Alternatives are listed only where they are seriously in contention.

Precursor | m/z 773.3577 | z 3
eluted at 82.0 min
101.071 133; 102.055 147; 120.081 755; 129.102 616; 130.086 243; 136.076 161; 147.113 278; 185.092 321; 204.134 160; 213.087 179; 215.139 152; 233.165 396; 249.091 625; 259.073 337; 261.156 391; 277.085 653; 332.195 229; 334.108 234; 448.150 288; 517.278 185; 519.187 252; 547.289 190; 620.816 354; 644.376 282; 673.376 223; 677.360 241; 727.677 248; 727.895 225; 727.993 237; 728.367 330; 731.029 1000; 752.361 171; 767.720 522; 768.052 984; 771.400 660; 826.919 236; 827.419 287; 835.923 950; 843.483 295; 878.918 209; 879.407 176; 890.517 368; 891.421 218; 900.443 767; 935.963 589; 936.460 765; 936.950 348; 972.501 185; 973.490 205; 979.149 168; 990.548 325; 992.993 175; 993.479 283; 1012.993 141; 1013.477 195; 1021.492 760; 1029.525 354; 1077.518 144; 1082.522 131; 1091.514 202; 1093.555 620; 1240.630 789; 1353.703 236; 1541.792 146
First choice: M(+15.99)EGNAEESTLFCFAVRGQAGGK
ID confidence: 99%
Formula: C97H152N28O34S2
Error: +2.0 ppm
Share of listed intensity explained: 64%
Cleavages seen: 17 of 21
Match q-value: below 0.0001
Neutral mass: 2317.051 Da
Interpreted peaks:
835.923  y16++
1240.630  y12+
900.443  y17++
936.460  y18++ M+1
1021.492  y20++
120.081  immonium F
771.400  y15++
277.085  b2+
249.091  a2+
1093.555  y11+
129.102  y1-H2O+
935.963  y18++
261.156  y3+
620.816  y12++
259.073  b2-H2O+
990.548  y10+
843.483  y9+
448.150  b4+
827.419  y16-NH3++
147.113  y1+
519.187  b5+
130.086  y1-NH3+
677.360  y13++
1353.703  y13+
826.919  y16-H2O++
334.108  b3+
332.195  y4+
673.376  y7+
547.289  y11++
517.278  y6+
213.087  b2-CH4SO+
992.993  y19++
204.134  y2+
215.139  internal TL
102.055  immonium E
1541.792  y15+
1012.993  y20-NH3++
101.071  immonium Q

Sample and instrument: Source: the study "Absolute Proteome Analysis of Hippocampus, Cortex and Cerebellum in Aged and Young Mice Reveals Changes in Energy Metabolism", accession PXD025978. Sampled organism(s): Mus musculus. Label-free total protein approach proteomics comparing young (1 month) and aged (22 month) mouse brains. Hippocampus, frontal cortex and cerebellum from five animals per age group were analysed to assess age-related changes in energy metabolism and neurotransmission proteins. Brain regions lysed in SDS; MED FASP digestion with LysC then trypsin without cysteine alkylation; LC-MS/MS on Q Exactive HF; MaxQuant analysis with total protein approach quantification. Sample details: strain: C57BL/10J; extract: SDS lysate, MED FASP LysC and trypsin digest. Digestion enzyme: trypsin. Instrument and fragmentation method: Q Exactive HF, HCD.